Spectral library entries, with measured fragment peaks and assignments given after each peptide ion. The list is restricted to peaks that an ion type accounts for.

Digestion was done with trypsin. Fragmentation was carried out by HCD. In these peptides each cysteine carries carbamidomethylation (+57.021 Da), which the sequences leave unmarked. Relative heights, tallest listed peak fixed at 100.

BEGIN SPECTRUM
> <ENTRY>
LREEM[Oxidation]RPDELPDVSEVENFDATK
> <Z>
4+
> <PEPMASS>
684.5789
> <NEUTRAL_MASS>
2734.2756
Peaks
(120.081 14) [Imm-F]
(129.102 13) [y1-H2O+]
(147.113 13) [y1+]
(201.123 12) [internal-EV-CO]
(217.081 10) [internal-SE]
(229.119 9) [internal-EV]
(319.197 9) [y3+]
(434.224 10) [y4+]
(522.250 9) [b8++]
(581.296 11) [y5+]
(586.767 9) [b9++]
(643.317 25) [b10++]
(695.339 25) [y6+]
(749.354 100) [b12++]
(798.887 28) [b13++]
(806.365 9) [b20+++]
(824.378 45) [y7+]
(833.396 29) [b14-H2O++]
(842.402 16) [b14++]
(906.925 56) [b15++]
(923.449 29) [y8+]
END SPECTRUM
Assignment confidence: 95%

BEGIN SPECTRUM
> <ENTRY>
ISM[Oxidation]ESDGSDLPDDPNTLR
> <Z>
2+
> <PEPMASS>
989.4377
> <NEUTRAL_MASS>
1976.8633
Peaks
(175.119 10) [y1+]
(201.123 3) [b2+]
(235.074 6) [internal-SM[Oxidation]]
(277.084 8) [internal-M[Oxidation]E]
(288.202 3) [y2+]
(330.147 4) [b3-H2O+]
(348.158 4) [b3+]
(364.115 11) [internal-SM[Oxidation]E]
(451.148 3) [internal-SM[Oxidation]ES]
(477.200 6) [b4+]
(600.345 82) [y5+]
(661.245 3) [b6-H2O+]
(679.257 4) [b6+]
(715.371 18) [y6+]
(830.395 5) [y7+]
(920.326 8) [b9-H2O+]
(927.450 100) [y8+]
(938.339 11) [b9+]
(980.427 4) [precursor-H2O++]
(1033.410 5) [b10-H2O+]
(1040.532 23) [y9+]
(1051.422 6) [b10+]
(1155.562 12) [y10+]
(1242.595 7) [y11+]
(1299.616 18) [y12+]
(1414.635 13) [y13+]
(1501.670 15) [y14+]
(1630.710 7) [y15+]
END SPECTRUM
Assignment confidence: 99%

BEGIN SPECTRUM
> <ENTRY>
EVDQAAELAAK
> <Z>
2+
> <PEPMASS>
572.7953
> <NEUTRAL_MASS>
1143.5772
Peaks
(129.102 20) [y1-H2O+]
(147.113 18) [y1+]
(187.108 52) [internal-VD-CO]
(201.123 100) [a2+]
(211.107 23) [b2-H2O+]
(215.103 27) [internal-VD]
(218.150 19) [y2+]
(229.118 20) [b2+]
(244.093 34) [internal-DQ]
(289.187 26) [y3+]
(326.135 18) [b3-H2O+]
(343.159 20) [internal-VDQ]
(385.205 5) [internal-AAEL]
(402.270 27) [y4+]
(454.192 14) [b4-H2O+]
(525.232 14) [b5-H2O+]
(531.314 23) [y5+]
(602.350 60) [y6+]
(673.390 68) [y7+]
(784.424 19) [y8-NH3+]
(801.443 13) [y8+]
(899.435 5) [y9-NH3+]
(916.470 57) [y9+]
END SPECTRUM
Assignment confidence: 99%

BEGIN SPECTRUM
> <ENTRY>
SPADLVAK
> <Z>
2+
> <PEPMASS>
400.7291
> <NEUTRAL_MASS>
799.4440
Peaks
(129.102 15) [y1-H2O+]
(130.086 10) [y1-NH3+]
(141.102 7) [internal-PA-CO]
(147.113 17) [y1+]
(157.097 45) [a2+]
(169.097 6) [internal-PA]
(185.092 21) [b2+]
(200.139 4) [y2-H2O+]
(218.150 23) [y2+]
(229.118 3) [internal-DL]
(238.119 3) [b3-H2O+]
(256.129 3) [b3+]
(284.124 9) [internal-PAD]
(300.155 11) [internal-ADL]
(317.218 8) [y3+]
(328.187 4) [internal-DLV]
(357.213 100) [y7++]
(391.725 2) [precursor-H2O++]
(397.208 9) [internal-PADL]
(430.302 12) [y4+]
(484.240 3) [b5+]
(496.277 6) [internal-PADLV]
(545.329 21) [y5+]
(567.315 3) [internal-PADLVA]
(616.367 66) [y6+]
(713.419 11) [y7+]
END SPECTRUM
Assignment confidence: 99%